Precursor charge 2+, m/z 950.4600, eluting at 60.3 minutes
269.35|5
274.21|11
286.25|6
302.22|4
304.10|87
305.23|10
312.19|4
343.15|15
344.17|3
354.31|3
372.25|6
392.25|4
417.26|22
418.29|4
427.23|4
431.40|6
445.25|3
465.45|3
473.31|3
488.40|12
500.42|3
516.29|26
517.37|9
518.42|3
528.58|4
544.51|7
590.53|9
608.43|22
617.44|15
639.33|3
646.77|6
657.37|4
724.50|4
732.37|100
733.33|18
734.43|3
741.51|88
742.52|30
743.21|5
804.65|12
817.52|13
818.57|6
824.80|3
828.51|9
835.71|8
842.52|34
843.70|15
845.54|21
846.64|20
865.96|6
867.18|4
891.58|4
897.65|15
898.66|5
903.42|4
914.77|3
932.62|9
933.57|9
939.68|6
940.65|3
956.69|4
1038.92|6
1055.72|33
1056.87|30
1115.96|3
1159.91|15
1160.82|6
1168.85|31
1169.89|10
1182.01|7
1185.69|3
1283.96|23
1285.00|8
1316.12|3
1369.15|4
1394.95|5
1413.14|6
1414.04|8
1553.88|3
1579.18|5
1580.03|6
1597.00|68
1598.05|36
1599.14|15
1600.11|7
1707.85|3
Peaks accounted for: 274.21 (a2) | 286.25 (y2-H2O) | 302.22 (b2) | 304.10 (y2) | 417.26 (b3) | 418.29 (b3 13C) | 488.40 (b4) | 516.29 (y4) | 517.37 (y4 13C) | 528.58 (y9++) | 617.44 (b5) | 724.50 (y6-NH3) | 732.37 (b6) | 733.33 (b6 13C) | 741.51 (y6) | 742.52 (y6 13C) | 817.52 (a7) | 828.51 (b7-NH3) | 842.52 (y7) | 843.70 (y7 13C) | 845.54 (b7) | 939.68 (y8-NH3) | 940.65 (y8-NH3 13C) | 956.69 (y8) | 1055.72 (y9) | 1159.91 (b10) | 1160.82 (b10 13C) | 1168.85 (y10) | 1169.89 (y10 13C) | 1283.96 (y11) | 1285.00 (y11 13C) | 1394.95 (y12-H2O) | 1580.03 (b14-NH3) | 1597.00 (b14) | 1598.05 (b14 13C) | 1707.85 (b15-H2O)
Peptide: (cam)-MLDAEDIVNTPKPDER [0.75]; none of these [0.25]
Neutral mass: 1898.905 Da

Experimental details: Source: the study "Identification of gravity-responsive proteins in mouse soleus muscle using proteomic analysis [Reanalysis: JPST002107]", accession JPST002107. The material is from Mus musculus. Enzyme used for proteolysis: trypsin. Fragment spectra were generated by CID and measured on LTQ Orbitrap Elite. Expect fragment mass errors of up to 0.5 m/z.